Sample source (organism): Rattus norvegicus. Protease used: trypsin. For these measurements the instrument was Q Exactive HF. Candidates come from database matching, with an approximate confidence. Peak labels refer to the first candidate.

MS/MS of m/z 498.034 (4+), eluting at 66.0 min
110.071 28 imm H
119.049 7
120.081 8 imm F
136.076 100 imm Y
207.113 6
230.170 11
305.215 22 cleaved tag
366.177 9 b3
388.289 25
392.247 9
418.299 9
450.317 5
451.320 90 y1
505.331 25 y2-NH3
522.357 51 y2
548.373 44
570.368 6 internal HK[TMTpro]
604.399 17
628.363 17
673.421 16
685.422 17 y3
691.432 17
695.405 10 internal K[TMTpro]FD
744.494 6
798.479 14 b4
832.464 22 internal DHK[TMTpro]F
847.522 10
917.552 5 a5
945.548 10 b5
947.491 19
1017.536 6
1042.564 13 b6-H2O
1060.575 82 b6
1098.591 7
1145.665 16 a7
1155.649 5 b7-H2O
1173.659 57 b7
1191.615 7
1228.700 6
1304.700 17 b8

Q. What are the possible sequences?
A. {"LDHK[TMTpro]FDLMYAK[TMTpro]": 0.99}